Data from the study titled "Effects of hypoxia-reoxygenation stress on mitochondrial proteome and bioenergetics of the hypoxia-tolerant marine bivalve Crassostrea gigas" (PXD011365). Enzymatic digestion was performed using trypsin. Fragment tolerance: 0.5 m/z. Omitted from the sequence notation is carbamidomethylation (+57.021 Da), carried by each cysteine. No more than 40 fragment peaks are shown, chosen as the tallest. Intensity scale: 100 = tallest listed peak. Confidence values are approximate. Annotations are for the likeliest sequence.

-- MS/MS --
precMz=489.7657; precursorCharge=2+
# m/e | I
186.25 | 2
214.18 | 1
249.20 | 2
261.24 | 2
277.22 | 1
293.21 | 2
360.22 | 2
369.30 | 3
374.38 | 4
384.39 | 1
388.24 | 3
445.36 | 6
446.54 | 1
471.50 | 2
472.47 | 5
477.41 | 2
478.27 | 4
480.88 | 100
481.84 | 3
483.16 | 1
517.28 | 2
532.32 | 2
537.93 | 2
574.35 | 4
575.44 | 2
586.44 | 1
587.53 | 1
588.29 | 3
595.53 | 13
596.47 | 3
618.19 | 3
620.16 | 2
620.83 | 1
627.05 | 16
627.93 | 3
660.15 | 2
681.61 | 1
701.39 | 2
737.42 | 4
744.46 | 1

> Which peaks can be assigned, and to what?
261.24: y2
369.30: y6^2
374.38: y3
388.24: b3-17
445.36: y4
446.54: y4 13C
480.88: p-18^2
517.28: b4-17
574.35: y5
575.44: y5 13C
588.29: b5-17
701.39: b6-17
737.42: y6

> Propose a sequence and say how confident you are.
1. QLYEALNK: 0.99

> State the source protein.
Multifunctional fusion protein (CGI_10003285, K1RGD1), residues 54 to 61; the same sequence is also encoded elsewhere (other genes: 1).

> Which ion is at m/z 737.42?
m/z 737.42 = y6; the last 6 residues (YEALNK), charge 1+.